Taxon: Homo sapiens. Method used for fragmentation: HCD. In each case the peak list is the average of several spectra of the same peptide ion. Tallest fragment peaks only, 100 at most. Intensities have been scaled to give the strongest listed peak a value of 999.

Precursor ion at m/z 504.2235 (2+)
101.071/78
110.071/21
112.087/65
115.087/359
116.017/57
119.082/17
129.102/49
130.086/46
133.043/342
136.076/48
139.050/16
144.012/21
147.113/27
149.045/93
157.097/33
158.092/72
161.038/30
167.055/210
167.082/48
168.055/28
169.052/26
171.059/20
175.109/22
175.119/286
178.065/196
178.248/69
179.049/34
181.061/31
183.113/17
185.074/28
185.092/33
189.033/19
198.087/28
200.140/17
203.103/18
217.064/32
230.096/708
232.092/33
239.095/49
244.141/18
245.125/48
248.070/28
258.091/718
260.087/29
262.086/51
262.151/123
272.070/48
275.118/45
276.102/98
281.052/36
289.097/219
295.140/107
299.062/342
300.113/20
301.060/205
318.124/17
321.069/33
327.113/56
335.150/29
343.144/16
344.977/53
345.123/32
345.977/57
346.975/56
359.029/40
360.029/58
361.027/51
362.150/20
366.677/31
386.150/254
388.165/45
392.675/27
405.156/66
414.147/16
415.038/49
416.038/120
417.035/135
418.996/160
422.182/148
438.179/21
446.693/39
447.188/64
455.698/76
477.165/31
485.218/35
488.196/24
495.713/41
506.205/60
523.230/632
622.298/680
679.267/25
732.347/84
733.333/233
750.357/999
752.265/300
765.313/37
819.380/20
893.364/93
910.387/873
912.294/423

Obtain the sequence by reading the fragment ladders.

The 2+ precursor ion, m/z 504.2235, has neutral mass 1006.432 Da.

y ions: C-terminus first, starting mass water plus a proton (19.018):
y1 175.119: +156.101 = R
y2 262.151: +87.032 = S
y? 422.182: +160.031 = a gap (could be C + G, in either order)
y? 523.230: +101.048 = T
y? 622.298: +99.068 = V
y? 750.357: +128.059 = Q
y? 910.387: +160.030 = a gap (could be C + G, in either order)
From the end of the y ladder to the whole peptide (MH+): 97.05 = P

b series | from N-terminus | start H+ (1.007):
b2 258.091: +257.084 = a gap (could be E + Q, in either order)
b3 386.150: +128.059 = Q
b4 485.218: +99.068 = V

Putting the steps together: P(160.030 Da)QVT(160.031 Da)SR. This is not a full sequence.

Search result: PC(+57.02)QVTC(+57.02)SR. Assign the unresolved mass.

Gap 160.030 -> C(+57.02) (160.031)
Gap 160.031 -> C(+57.02) (160.031)
Whole peptide: calculated 1006.432 Da, measured 1006.432.

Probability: 99%
Peak labels: 175.12 -> y1, 262.15 -> y2, 422.18 -> y3, 523.23 -> y4, 622.30 -> y5, 750.36 -> y6, 910.39 -> y7, 455.70 -> y7^2, 258.09 -> b2, 386.15 -> b3, 485.22 -> b4, 158.09 -> y1-NH3, 244.14 -> y2-H2O, 245.13 -> y2-NH3, 405.16 -> y3-NH3, 506.21 -> y4-NH3, 732.35 -> y6-H2O, 733.33 -> y6-NH3, 366.68 -> y6-H2O^2, 893.36 -> y7-NH3, 446.69 -> y7-H2O^2, 447.19 -> y7-NH3^2, 230.10 -> a2, 495.71 -> precursor-NH3^2, 248.07 -> int C(+57.02)S, 262.09 -> int TC(+57.02), 289.10 -> int C(+57.02)Q, 388.17 -> int C(+57.02)QV, 101.07 -> imm(Q), 112.09 -> imm(R-NH3), 133.04 -> imm(C(cam))